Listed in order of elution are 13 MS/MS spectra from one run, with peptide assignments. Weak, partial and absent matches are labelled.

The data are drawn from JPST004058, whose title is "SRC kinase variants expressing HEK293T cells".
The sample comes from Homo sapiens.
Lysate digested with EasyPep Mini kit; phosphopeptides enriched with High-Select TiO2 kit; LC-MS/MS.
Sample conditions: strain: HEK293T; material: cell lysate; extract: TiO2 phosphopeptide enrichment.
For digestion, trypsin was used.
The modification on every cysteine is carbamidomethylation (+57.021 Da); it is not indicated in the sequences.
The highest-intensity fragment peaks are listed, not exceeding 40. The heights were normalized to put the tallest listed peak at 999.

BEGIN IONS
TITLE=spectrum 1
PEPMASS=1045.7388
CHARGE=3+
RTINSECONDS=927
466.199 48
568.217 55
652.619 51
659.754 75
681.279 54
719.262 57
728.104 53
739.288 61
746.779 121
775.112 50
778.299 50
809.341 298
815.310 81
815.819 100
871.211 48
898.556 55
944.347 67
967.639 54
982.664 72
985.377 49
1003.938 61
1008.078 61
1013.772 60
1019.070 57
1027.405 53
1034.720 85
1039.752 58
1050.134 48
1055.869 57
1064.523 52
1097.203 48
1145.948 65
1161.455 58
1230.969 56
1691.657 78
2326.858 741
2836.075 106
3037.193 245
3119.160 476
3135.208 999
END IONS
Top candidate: QSSYSQQPY(ph)NNQGQQQNMESS(ph)GSQGGR
How sure: 20%
Other contenders: QSSYSQQPY(ph)NNQGQQQNMESSGS(ph)QGGR, probability 20%; QSSYSQQPY(ph)NNQGQQQNMES(ph)SGSQGGR, probability 15%; other, probability 45%
Positional isomers that this scan does not fully resolve.
Measured neutral mass: 3134.195 Da
Peak assignments, taking the likeliest candidate: b4 at 466.199, b6 at 681.279, y14-H2O^2 at 778.299, b7 at 809.341, y8 at 815.310, y15^2 at 815.819, y9 at 944.347, y18-NH3^2 at 985.377, y20 at 2326.858, p at 3135.208

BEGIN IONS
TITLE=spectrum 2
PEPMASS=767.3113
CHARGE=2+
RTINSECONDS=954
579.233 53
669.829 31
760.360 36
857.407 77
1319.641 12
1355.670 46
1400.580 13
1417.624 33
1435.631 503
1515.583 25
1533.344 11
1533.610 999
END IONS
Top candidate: SQLY(ph)SDLHT(ph)PGR
How sure: 30%
Other contenders: S(ph)QLYSDLHT(ph)PGR, probability 20%; other, probability 50%
Positional isomers that this scan does not fully resolve.
Measured neutral mass: 1532.608 Da
Peak assignments, taking the likeliest candidate: y6 at 760.360, p at 1533.610

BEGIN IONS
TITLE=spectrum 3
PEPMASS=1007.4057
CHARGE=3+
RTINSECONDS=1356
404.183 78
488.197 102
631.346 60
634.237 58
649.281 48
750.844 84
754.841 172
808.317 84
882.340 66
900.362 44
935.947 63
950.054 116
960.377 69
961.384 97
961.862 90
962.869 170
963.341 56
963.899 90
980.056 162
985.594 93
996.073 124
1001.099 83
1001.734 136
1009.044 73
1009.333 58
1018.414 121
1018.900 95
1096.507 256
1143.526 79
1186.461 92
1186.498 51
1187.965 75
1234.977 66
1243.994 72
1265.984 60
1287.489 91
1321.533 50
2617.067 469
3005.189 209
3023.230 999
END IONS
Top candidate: SSTQMNSYSDSGYQEAGSFHNS(ph)QNVSK
How sure: 15%
Other contenders: SSTQMNSYSDSGYQEAGSFHNSQNVS(ph)K, probability 15%; SSTQMNSYSDSGY(ph)QEAGSFHNSQNVSK, probability 10%; SSTQMNSYSDSGYQEAGS(ph)FHNSQNVSK, probability 10%; other, probability 50%
Positional isomers that this scan does not fully resolve.
Measured neutral mass: 3019.195 Da
Peak assignments, taking the likeliest candidate: b4 at 404.183, y8-H2O^2 at 488.197, b8-NH3 at 882.340, p-NH3^3 at 1001.734, y21^2 at 1186.461, y22-NH3^2 at 1234.977, b23^2 at 1287.489, y23 at 2617.067

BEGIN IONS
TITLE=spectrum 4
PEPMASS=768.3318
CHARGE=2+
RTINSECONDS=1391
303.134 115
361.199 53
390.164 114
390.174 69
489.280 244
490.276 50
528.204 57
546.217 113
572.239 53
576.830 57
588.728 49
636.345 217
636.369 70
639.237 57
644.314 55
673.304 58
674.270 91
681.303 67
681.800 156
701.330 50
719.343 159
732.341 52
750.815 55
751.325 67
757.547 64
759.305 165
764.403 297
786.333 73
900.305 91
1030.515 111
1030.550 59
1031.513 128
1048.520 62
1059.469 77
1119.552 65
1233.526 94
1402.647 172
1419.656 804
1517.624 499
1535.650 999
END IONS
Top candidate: SSQSSS(ph)QQFSGIGR
How sure: 95%
Other contenders: -
Error: +5.0 ppm
Intensity explained: 47%
Protein match: Probable ATP-dependent RNA helicase DDX17 (DDX17, Q92841)
Location: 671-684
Organism: Homo sapiens
Measured neutral mass: 1534.649 Da
Stretches of unproven order: S6-Q7, S10-R14
Peak assignments: b3 at 303.134, b4 at 390.164, y5 at 489.280, b6-H3PO4 at 546.217, y6 at 636.345, b7-H3PO4 at 674.270, y12^2 at 681.303, p-H3PO4^2 at 719.343, y7 at 764.403, b8 at 900.305, y10-H3PO4 at 1048.520, y9 at 1059.469, y11 at 1233.526, p at 1535.650

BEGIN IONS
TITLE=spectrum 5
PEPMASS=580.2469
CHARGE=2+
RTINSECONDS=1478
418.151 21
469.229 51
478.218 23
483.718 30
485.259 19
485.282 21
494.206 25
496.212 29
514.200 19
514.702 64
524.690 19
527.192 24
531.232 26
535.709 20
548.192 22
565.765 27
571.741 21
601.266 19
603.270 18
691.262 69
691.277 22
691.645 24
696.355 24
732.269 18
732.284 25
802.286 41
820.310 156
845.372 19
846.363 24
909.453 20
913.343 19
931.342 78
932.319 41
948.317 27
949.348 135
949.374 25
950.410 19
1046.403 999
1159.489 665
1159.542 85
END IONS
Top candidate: LPEECIY(ph)R
How sure: 99%
Other contenders: -
Error: +1.0 ppm
Intensity explained: 78%
Protein match: Mediator of RNA polymerase II transcription subunit 13 (MED13, Q9UHV7)
Location: 933-940
Organism: Homo sapiens
Measured neutral mass: 1158.479 Da
Stretches of unproven order: Y7-R8
Peak assignments: y2 at 418.151, b4 at 469.229, y3-NH3 at 514.200, y7-H2O^2 at 514.702, y3 at 531.232, y4 at 691.262, y5-H2O at 802.286, y5 at 820.310, y6-H2O at 931.342, y6-NH3 at 932.319, y6 at 949.348, y7 at 1046.403, p at 1159.489

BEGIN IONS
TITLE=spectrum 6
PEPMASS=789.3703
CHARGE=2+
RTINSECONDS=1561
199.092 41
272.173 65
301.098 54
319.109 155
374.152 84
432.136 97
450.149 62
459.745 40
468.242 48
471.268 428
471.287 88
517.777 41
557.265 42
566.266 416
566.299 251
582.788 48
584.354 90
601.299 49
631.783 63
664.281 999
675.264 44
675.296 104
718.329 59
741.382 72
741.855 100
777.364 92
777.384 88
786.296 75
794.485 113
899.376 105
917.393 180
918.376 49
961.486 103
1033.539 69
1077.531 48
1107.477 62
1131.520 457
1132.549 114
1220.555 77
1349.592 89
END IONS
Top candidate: AASQGSDS(ph)PLLPAQR
How sure: 85%
Other contenders: other, probability 15%
Error: +0.9 ppm
Intensity explained: 18%
Protein match: SH3 and PX domain-containing protein 2A (SH3PXD2A, Q5TCZ1)
Location: 1036-1050
Organism: Homo sapiens
Measured neutral mass: 1576.726 Da
Stretches of unproven order: S3-Q4, G5-D7, P9-L10, P12-R15
Peak assignments: y4 at 471.268, y5 at 584.354, y13^2 at 718.329, y7 at 794.485, y8 at 961.486, b11 at 1107.477, y11 at 1220.555

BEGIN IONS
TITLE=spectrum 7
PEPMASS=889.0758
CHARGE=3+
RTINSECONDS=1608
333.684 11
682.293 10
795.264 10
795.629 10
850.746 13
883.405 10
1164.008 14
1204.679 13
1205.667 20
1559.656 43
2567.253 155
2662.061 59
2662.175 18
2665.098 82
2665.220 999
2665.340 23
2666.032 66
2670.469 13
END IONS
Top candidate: RAAS(ph)SDQLRDNS(ph)PPPAFKPEPPK
How sure: 25%
Other contenders: RAASS(ph)DQLRDNS(ph)PPPAFKPEPPK, probability 25%; other, probability 50%
Positional isomers that this scan does not fully resolve.
Measured neutral mass: 2664.206 Da
Peak assignments, taking the likeliest candidate: b12-H3PO4^2 at 682.293, p-NH3^3 at 883.405, y11 at 1204.679, p at 2665.220

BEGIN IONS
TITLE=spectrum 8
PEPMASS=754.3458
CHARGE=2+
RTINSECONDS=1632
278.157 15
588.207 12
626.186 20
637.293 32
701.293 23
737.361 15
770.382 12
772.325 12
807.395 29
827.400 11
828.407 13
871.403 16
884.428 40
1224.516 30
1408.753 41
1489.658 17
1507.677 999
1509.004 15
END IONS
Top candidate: SKY(ph)EIAVETEMK
How sure: 85%
Other contenders: other, probability 15%
Error: +6.2 ppm
Intensity explained: 84%
Protein match: Replication factor C subunit 1 (RFC1, P35251)
Location: 487-498
Organism: Homo sapiens
Measured neutral mass: 1506.677 Da
Stretches of unproven order: S1-E4, E8-E10, M11-K12
Peak assignments: y2 at 278.157, b4 at 588.207, y5 at 637.293, b5 at 701.293, b6 at 772.325, y7 at 807.395, b7 at 871.403, p at 1507.677

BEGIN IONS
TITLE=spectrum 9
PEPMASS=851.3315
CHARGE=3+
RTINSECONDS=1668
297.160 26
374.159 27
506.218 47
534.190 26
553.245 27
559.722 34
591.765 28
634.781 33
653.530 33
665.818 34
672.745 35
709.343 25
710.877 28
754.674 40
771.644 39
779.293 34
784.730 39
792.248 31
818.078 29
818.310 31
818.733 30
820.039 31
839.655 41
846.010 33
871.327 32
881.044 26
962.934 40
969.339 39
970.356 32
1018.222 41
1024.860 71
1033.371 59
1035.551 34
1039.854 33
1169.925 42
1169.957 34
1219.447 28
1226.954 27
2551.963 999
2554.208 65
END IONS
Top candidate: VNCIQWHQDSGCLY(ph)SCSDDK
How sure: 70%
Other contenders: VNCIQWHQDSGCLYS(ph)CSDDK, probability 10%; VNCIQWHQDSGCLYSCS(ph)DDK, probability 5%
Positional isomers that this scan does not fully resolve.
Protein match: WD repeat-containing protein 43 (WDR43, Q15061)
Location: 129-148
Organism: Homo sapiens
Measured neutral mass: 2550.973 Da
Peak assignments, taking the likeliest candidate: y8^2 at 534.190, b10^2 at 634.781, y15^2 at 969.339, y16-NH3^2 at 1024.860, y16^2 at 1033.371, y18^2 at 1169.925, y19^2 at 1226.954, p at 2551.963

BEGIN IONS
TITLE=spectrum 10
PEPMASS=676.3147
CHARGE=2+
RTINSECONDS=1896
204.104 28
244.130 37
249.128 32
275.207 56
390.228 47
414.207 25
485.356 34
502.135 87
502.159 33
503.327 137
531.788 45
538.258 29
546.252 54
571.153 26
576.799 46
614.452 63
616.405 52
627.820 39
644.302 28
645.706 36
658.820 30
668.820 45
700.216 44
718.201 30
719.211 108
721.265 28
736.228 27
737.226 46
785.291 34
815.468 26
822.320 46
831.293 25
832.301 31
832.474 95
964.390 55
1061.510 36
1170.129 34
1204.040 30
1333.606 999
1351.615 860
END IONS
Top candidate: EFY(ph)SEILDKK
How sure: 99%
Other contenders: -
Error: +3.0 ppm
Intensity explained: 41%
Protein match: Large ribosomal subunit protein bL28m (MRPL28, Q13084)
Location: 113-122
Organism: Homo sapiens
Measured neutral mass: 1350.615 Da
Stretches of unproven order: E1-F2, S4-E5
Peak assignments: a2 at 249.128, y2 at 275.207, y3 at 390.228, b3-H2O at 502.135, y4 at 503.327, y8^2 at 538.258, y5 at 616.405, b5-H2O at 718.201, b5 at 736.228, b6-H2O at 831.293, y7 at 832.474, p at 1351.615

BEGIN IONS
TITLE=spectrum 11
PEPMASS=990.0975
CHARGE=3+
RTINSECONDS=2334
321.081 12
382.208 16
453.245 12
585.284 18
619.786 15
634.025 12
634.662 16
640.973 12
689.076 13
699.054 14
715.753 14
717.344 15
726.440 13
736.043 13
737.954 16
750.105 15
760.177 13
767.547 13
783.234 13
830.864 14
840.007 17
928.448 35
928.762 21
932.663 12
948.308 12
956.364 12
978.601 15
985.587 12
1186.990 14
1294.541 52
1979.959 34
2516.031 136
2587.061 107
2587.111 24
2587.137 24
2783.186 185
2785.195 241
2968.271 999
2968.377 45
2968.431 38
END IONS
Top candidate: GQPVAPY(ph)NTTQFLMDDHDQEEPDLK
How sure: 50%
Other contenders: GQPVAPYNTT(ph)QFLMDDHDQEEPDLK, probability 5%; other, probability 45%
Positional isomers that this scan does not fully resolve.
Measured neutral mass: 2967.271 Da
Peak assignments, taking the likeliest candidate: b4 at 382.208, b5 at 453.245, y20 at 2516.031, y21 at 2587.061, y23 at 2783.186, p at 2968.271

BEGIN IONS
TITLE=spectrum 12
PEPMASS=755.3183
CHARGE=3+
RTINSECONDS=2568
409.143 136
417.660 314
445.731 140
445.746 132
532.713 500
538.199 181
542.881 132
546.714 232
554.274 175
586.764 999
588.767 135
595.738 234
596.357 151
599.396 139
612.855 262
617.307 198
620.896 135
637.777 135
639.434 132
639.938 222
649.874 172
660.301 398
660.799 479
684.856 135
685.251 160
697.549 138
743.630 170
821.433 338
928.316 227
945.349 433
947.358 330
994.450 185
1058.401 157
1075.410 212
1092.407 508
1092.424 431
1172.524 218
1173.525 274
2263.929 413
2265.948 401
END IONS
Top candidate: QRSSDY(ph)QFPSS(ph)PFTDTLK
How sure: 65%
Other contenders: QRSS(ph)DYQFPSS(ph)PFTDTLK, probability 15%; QRS(ph)SDYQFPSS(ph)PFTDTLK, probability 10%; other, probability 10%
Positional isomers that this scan does not fully resolve.
Protein match: Protein TASOR (TASOR, Q9UK61)
Location: 969-986
Organism: Homo sapiens
Measured neutral mass: 2262.933 Da
Peak assignments, taking the likeliest candidate: b6^2 at 409.143, y8-H3PO4^2 at 445.731, b8-NH3^2 at 538.199, b8^2 at 546.714, y10^2 at 586.764, y11^2 at 660.301, y11^2 13C at 660.799, y7 at 821.433, b7-NH3 at 928.316, b7 at 945.349, b8 at 1092.407, y10 at 1172.524, y10 13C at 1173.525, p at 2263.929

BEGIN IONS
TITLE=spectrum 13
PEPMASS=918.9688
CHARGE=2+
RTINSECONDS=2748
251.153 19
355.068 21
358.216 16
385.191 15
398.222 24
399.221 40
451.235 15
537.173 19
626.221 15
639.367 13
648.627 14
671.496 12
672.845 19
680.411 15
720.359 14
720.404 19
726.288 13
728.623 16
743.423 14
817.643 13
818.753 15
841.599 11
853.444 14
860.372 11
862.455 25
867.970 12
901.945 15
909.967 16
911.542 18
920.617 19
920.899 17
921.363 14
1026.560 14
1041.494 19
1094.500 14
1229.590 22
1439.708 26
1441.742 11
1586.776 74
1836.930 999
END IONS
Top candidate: IHFPLATY(ph)APVISAEK
How sure: 85%
Other contenders: other, probability 15%
Error: +0.4 ppm
Intensity explained: 12%
Measured neutral mass: 1835.923 Da
Stretches of unproven order: I1-H2, P4-A9, P10-K16
Peak assignments: y8-NH3^2 at 399.221, y13^2 at 720.359, y7 at 743.423, p-H2O^2 at 909.967, b9 at 1094.500, y13 at 1439.708, y14 at 1586.776